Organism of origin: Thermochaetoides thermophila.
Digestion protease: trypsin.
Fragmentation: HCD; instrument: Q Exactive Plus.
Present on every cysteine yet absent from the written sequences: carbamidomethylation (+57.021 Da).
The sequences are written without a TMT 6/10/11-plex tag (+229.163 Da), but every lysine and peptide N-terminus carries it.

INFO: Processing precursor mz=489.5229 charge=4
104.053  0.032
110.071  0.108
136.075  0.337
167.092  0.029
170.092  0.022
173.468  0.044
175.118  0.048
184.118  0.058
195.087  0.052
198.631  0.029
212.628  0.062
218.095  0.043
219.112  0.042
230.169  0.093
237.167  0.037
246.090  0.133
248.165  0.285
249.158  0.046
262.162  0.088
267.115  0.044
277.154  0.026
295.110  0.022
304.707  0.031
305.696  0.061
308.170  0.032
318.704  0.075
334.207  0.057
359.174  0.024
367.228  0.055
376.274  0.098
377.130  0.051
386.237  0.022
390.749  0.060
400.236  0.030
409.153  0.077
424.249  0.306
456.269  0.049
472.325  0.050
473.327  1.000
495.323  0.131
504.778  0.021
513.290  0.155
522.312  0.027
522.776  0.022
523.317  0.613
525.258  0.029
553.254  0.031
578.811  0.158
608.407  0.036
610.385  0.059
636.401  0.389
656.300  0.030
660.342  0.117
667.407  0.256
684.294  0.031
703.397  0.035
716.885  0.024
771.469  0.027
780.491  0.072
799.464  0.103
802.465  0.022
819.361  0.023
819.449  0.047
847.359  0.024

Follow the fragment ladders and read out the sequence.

From precursor m/z 489.5229 and charge 4+, the neutral mass comes to 1954.062 Da.

y-ion ladder, read starting at the C-terminus, from H2O plus a proton (19.018):
y1 376.274: +357.256 = K(+229.16)
y2 473.327: +97.053 = P
y3 610.385: +137.058 = H
y4 667.407: +57.022 = G
y5 780.491: +113.084 = L/I
Last y ion to whole peptide (MH+): 1174.58 = unidentified residues

Reading the b ions from the N-terminus, with a proton (1.007) as the start:
b1 367.228: +366.221 = H with the terminal +229.16
b2 424.249: +57.021 = G
b3 523.317: +99.068 = V
b4 636.401: +113.084 = L/I
b5 799.464: +163.063 = Y

b 799.464 plus y 780.491 differs from the neutral mass plus two protons by 376.12 = unidentified residues

The steps fix HGVLY{376.12}LGHPK, where a mass stands for residues that they leave open. I and L are not distinguished.

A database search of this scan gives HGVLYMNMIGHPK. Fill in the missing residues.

MNM weighs 376.124, for the gap of 376.12.
Its calculated mass is 1954.069 Da, and the precursor gives 1954.062.

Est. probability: 99%
Fragment annotation:
y2	473.327
b3	523.317
b4	636.401
Y immonium	136.075
b2	424.249
y4	667.407
y8^2	578.811
y7^2	513.290
int(MN)	246.090
a3	495.323
y9^2	660.342
H immonium	110.071
b5	799.464
y1	376.274
intact tag	230.169
b3^2	262.162
int(YMN)	409.153
b4^2	318.704
y5	780.491
b2^2	212.628
y3^2	305.696
y5^2	390.749
y3	610.385
b1^2	184.118
y4^2	334.207
b1	367.228
int(GH)	195.087
int(MNM)	377.130
y6^2	456.269
int(LY-CO)	249.158
int(YM-CO)	267.115
int(MN-CO)	218.095
y2^2	237.167
a4	608.407
M immonium	104.053
int(IGH)	308.170
b5^2	400.236
int(GH-CO)	167.092
a5	771.469
int(LY)	277.154
int(NMI)	359.174
y10^2	716.885
b7^2	522.776
int(YM)	295.110
y7-NH3^2	504.778